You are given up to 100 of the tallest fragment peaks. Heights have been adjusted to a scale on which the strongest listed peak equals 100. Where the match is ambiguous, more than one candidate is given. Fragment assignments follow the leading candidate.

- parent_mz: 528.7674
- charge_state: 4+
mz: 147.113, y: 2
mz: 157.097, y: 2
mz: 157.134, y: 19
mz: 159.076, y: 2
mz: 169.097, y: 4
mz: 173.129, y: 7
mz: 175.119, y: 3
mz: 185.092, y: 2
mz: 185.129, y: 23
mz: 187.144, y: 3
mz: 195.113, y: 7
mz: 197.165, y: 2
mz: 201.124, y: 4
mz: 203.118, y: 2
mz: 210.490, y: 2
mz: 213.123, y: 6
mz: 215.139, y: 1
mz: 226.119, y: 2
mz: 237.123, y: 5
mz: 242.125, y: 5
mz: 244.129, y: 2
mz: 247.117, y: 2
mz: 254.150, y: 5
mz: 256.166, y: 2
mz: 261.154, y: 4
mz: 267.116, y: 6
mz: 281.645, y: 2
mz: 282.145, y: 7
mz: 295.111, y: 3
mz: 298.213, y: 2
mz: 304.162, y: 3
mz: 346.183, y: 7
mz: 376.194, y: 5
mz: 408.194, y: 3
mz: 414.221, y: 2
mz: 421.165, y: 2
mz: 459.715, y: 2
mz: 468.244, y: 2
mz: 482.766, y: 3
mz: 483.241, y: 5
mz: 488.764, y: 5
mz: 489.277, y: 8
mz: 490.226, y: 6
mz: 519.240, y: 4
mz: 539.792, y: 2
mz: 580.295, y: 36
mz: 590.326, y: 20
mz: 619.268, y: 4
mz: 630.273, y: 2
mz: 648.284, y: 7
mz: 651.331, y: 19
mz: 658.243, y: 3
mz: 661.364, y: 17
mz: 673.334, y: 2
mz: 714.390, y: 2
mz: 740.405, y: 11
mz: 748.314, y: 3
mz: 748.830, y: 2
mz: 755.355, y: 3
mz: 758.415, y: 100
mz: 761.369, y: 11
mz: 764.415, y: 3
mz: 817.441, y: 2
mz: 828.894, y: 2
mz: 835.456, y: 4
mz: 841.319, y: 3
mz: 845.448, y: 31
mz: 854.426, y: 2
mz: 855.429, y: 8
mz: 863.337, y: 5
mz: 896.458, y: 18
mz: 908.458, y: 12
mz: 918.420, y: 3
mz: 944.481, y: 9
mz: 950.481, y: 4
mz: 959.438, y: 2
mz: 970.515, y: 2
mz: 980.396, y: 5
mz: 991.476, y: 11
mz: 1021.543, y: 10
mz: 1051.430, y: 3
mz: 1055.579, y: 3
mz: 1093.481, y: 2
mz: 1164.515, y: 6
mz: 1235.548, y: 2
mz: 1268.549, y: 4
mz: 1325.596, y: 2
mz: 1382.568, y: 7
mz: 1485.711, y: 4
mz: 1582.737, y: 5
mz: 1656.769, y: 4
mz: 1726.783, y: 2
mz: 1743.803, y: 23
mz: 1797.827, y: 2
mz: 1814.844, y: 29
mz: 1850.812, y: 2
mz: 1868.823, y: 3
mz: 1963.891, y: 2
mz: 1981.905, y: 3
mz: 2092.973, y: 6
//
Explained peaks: 175.12 = y1, 346.18 = y4, 483.24 = y5, 242.13 = y5++, 580.30 = y6, 651.33 = y7, 764.42 = y8, 835.46 = y9, 950.48 = y10, 539.79 = y11++, 1485.71 = y14, 1656.77 = y16, 828.89 = y16++, 1743.80 = y17, 1814.84 = y18, 185.13 = b2, 298.21 = b3, 1582.74 = y15-NH3, 1726.78 = y17-NH3, 1797.83 = y18-NH3, 991.48 = y20-NH3++, 157.13 = a2, 256.17 = int(AIA)
Possible identities:
- IAIASGNYEDKDAIAPHGGGR, 0.99
Mods: none; Molecular formula: C90H142N28O31; Calculated monoisotopic mass: 2111.0396 Da; Precursor error: +0.4 ppm; Share of listed intensity explained: 32%; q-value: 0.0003; Precursor neutral mass: 2111.040 Da; Order taken from the database: I1-A2, G6-N7, Y8-D10

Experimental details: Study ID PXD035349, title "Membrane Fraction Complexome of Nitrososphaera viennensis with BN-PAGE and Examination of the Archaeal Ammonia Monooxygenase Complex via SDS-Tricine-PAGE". This sample is of Nitrososphaera viennensis EN76 origin. The sample: strain: EN76; material: membrane fraction; medium: freshwater medium with ammonium chloride and pyruvate; setting: continuous bioreactor culture; extract: n-dodecyl-beta-D-maltoside solubilised membrane proteins, gel bands. Digestion enzyme: trypsin. The data come from Q Exactive HF. Charge deconvolution was applied to those fragments whose charge was readable.